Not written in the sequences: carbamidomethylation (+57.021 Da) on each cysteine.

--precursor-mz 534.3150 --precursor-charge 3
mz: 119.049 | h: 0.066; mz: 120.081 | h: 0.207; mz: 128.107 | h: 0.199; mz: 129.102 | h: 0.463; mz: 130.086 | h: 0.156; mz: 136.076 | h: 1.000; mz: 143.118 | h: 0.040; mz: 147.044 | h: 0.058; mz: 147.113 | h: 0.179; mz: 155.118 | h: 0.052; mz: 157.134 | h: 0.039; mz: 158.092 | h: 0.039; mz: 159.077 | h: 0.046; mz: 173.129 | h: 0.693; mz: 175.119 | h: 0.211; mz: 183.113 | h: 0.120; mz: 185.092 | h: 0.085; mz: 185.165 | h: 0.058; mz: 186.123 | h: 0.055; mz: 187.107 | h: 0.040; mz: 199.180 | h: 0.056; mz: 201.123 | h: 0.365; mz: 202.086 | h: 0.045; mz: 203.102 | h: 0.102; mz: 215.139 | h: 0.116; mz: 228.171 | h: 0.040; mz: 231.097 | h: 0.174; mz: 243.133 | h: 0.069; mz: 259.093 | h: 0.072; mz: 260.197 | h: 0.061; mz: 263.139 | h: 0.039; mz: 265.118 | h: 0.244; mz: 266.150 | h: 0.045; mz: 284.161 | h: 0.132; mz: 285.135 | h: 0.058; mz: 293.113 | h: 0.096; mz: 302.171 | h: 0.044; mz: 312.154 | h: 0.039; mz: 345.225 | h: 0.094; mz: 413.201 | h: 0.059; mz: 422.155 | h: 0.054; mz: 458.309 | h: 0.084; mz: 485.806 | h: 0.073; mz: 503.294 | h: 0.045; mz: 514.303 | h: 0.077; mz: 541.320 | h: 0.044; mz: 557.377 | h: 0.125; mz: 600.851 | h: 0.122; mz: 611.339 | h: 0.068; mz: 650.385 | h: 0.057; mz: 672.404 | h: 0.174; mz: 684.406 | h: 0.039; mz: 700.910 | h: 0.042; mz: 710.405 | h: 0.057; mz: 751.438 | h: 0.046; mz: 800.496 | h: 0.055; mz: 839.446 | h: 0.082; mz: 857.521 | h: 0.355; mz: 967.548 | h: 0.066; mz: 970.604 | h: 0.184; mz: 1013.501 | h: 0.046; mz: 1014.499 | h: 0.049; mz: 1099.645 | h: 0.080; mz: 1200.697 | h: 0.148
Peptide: VTTVTEIGKDVIGLR (high, 99%)
Modifications: none
Monoisotopic mass: 1599.9196 Da
Error: +2.2 ppm
Share of listed intensity explained: 49%
Organism: Homo sapiens
Residues the ladder does not order: G13-L14
Identified fragments:
- y1-NH3+, 158.092
- a2+, 173.129
- y1+, 175.119
- b2-H2O+, 183.113
- internal-TT-H2O, 185.092
- internal-GK, 186.123
- b2+, 201.123
- internal-TT, 203.102
- internal-EI-CO, 215.139
- internal-TE, 231.097
- internal-EI, 243.133
- b3-H2O+, 284.161
- b3+, 302.171
- y3+, 345.225
- y4+, 458.309
- y9++, 485.806
- y10-H2O++, 541.320
- y5+, 557.377
- y11++, 600.851
- y12++, 650.385
- y6+, 672.404
- y13++, 700.910
- y14++, 751.438
- y7+, 800.496
- y8+, 857.521
- y9+, 970.604
- y10+, 1099.645
- y11+, 1200.697

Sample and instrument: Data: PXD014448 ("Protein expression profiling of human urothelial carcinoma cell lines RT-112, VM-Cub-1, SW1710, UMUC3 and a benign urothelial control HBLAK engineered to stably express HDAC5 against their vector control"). The sample material stems from Homo sapiens. The sample: strain: UM-UC-3; material: cultured cells; genotype: empty vector control; health: urothelial carcinoma; medium: DMEM GlutaMAX with 10% fetal calf serum. Digestion protease: trypsin. Acquisition: HCD on Q Exactive.